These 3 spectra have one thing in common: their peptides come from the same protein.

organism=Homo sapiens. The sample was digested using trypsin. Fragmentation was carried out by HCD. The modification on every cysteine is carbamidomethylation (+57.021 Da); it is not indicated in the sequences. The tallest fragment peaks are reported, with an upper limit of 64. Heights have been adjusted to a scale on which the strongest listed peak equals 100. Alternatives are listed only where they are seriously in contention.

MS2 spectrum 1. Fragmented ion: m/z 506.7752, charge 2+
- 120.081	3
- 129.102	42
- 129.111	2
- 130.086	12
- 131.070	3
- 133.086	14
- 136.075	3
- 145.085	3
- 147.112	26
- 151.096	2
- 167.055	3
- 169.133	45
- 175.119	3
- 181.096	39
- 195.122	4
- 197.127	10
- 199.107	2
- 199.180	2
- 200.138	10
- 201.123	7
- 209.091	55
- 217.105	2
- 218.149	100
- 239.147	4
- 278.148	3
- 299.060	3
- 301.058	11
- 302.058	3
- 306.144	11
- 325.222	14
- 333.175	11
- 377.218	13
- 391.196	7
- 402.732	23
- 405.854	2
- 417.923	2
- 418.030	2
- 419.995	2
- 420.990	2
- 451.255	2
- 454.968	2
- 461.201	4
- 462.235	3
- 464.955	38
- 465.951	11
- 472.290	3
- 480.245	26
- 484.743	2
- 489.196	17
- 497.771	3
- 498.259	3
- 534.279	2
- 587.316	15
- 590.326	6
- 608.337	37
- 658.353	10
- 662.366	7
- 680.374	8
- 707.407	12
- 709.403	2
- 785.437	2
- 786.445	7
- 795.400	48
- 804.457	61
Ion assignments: 218.149 -> y2+; 804.457 -> y7+; 209.091 -> b2+; 795.400 -> b7+; 169.133 -> PV-CO internal; 129.102 -> y1-H2O+; 181.096 -> a2+; 608.337 -> y5+; 147.112 -> y1+; 480.245 -> y4+; 402.732 -> y7++; 587.316 -> PVKFD internal; 325.222 -> PVK internal; 707.407 -> y6+; 130.086 -> y1-NH3+; 333.175 -> y3+; 306.144 -> b3+; 200.138 -> y2-H2O+; 197.127 -> PV internal; 658.353 -> PVKFDA internal; 680.374 -> b6+; 201.123 -> y2-NH3+; 391.196 -> KFD internal; 786.445 -> y7-H2O+; 662.366 -> b6-H2O+; 590.326 -> y5-H2O+; 472.290 -> PVKF internal; 497.771 -> precursor-H2O++; 120.081 -> imm(F); 498.259 -> precursor-NH3++; 278.148 -> a3+; 462.235 -> y4-H2O+; 451.255 -> y8++
Best match: (pyro)-QPPVKFDAK
How sure: very high

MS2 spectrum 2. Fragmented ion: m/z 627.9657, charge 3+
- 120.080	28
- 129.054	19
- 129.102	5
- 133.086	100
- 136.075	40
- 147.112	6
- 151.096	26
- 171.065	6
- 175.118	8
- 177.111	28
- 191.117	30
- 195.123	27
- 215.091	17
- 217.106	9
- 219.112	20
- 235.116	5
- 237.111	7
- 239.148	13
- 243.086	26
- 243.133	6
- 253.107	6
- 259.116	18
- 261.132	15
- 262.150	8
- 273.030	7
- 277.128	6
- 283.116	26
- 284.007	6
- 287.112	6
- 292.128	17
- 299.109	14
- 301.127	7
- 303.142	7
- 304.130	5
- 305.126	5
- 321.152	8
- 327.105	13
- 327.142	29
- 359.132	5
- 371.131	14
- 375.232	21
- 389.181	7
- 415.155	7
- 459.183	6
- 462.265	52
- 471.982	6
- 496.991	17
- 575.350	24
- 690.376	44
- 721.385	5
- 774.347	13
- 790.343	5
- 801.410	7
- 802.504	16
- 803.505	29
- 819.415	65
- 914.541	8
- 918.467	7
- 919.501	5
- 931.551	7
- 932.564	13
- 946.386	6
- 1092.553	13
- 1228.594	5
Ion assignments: 819.415 -> y7+; 462.265 -> y4+; 690.376 -> y6+; 191.117 -> a2+; 120.080 -> imm(F); 575.350 -> y5+; 375.232 -> y3+; 219.112 -> b2+; 1092.553 -> y10+; 175.118 -> y1+; 262.150 -> y2+; 801.410 -> y7-H2O+; 946.386 -> b10-H2O+; 790.343 -> b8+
Best match: AFAGADQESSVEDLSLSR
How sure: very high

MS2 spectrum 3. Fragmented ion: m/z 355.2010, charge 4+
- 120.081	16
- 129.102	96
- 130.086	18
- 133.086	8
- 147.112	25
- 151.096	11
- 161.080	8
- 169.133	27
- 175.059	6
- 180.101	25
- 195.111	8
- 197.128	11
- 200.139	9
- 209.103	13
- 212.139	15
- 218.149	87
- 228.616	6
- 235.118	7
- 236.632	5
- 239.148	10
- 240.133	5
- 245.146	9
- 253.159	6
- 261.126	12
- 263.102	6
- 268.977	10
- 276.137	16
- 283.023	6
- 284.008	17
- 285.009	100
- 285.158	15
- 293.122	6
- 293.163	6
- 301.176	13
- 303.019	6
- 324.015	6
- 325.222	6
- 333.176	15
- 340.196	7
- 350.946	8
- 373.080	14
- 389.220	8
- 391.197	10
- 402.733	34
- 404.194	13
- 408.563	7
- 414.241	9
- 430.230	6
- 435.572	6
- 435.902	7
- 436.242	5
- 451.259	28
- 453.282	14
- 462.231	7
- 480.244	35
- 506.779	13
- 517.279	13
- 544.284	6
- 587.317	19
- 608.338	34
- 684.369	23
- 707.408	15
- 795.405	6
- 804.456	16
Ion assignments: 129.102 -> y1-H2O+; 218.149 -> y2+; 480.244 -> y4+; 608.338 -> y5+; 402.733 -> y7++; 451.259 -> y8++; 147.112 -> y1+; 684.369 -> PPVKFD internal; 587.317 -> PVKFD internal; 130.086 -> y1-NH3+; 120.081 -> imm(F); 804.456 -> y7+; 707.408 -> y6+; 333.176 -> y3+; 453.282 -> b4-CH4SO+; 517.279 -> b4+; 404.194 -> M(ox)KQ internal; 301.176 -> y8+++; 506.779 -> y9-NH3++; 261.126 -> b2+; 197.128 -> b2-CH4SO+; 391.197 -> KFD internal; 200.139 -> y2-H2O+; 195.111 -> b3++; 350.946 -> precursor-NH3++++; 389.220 -> b3+; 462.231 -> y4-H2O+; 435.572 -> y11+++; 325.222 -> b3-CH4SO+
Best match: IM(ox)KQPPVKFDAK
How sure: very high

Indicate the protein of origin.
Serine/threonine-protein kinase ULK4 (ULK4, Q96C45).

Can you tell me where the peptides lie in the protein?
AFAGADQESSVEDLSLSR (283-300), IMKQPPVKFDAK (430-441), QPPVKFDAK (433-441).

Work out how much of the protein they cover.
That is 30 of 1275 residues, so 2%.